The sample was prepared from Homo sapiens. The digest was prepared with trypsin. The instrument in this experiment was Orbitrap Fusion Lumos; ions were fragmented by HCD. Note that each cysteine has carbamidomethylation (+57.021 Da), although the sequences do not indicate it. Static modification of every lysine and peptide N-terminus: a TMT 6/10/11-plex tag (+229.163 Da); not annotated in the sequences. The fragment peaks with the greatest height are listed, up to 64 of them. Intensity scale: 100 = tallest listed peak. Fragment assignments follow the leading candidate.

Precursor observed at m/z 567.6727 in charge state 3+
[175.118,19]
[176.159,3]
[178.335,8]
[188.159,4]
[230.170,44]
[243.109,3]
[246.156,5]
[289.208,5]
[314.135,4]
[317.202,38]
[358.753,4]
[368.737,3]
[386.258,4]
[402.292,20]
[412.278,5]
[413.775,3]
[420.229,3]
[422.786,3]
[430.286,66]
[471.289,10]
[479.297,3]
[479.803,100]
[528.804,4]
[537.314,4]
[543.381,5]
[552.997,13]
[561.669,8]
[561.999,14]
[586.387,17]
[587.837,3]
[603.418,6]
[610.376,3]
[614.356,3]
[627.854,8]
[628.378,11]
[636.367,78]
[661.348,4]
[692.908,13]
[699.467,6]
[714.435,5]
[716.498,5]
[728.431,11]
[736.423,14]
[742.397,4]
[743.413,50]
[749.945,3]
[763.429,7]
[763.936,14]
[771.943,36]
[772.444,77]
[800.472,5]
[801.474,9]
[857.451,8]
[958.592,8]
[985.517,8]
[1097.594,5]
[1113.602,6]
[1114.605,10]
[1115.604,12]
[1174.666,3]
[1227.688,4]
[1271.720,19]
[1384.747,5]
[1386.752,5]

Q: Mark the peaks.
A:
175.118,y1
230.170,whole tag
243.109,internal NQ
246.156,y2
289.208,a1
314.135,internal PTD
317.202,b1
358.753,y4 2+
402.292,a2
412.278,b2-H2O
422.786,y5 2+
430.286,b2
471.289,y6-NH3 2+
479.803,y6 2+
528.804,y7-NH3 2+
537.314,y7 2+
561.669,p-H2O 3+
561.999,p-NH3 3+
586.387,y3-NH3
587.837,y8 2+
603.418,y3
610.376,b4-H2O
627.854,y9-NH3 2+
628.378,b4
636.367,y9 2+
692.908,y10 2+
699.467,y4-NH3
716.498,y4
728.431,b9 2+
743.413,b5
763.936,b10 2+
857.451,b6
958.592,y6
985.517,b7
1174.666,y8
1271.720,y9

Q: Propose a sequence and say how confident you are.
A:
  SIPTDNQIKAR (0.99)